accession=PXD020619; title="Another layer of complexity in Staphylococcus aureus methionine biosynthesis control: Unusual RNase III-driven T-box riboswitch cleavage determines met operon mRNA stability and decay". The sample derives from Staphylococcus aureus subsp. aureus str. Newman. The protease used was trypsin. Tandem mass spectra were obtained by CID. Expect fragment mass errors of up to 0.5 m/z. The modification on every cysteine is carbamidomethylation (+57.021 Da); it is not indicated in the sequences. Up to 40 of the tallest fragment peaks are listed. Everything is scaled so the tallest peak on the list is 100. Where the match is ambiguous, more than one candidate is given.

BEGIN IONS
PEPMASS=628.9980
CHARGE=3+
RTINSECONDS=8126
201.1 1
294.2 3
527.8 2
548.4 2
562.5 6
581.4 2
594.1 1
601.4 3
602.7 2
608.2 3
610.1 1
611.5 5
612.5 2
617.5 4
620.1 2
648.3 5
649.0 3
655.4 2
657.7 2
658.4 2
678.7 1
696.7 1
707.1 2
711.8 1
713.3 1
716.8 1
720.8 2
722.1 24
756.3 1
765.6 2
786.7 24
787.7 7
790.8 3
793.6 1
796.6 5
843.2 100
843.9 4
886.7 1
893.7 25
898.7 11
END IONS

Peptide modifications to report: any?
None to report.

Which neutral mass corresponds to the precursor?
A neutral mass of 1883.972 Da follows from (m/z − 1.00728) × 3.

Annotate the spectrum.
294.2  y2
648.3  y11²⁺
722.1  y12²⁺
786.7  y13²⁺
843.2  y14²⁺
893.7  y15²⁺
796.6  b14²⁺

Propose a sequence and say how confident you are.
1. VTLEFAEMLNSIKDFK, 99%

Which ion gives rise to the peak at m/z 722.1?
The peak at m/z 722.1 is y12²⁺: the last 12 residues (FAEMLNSIKDFK), charge 2+.

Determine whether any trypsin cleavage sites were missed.
1 found, after K13.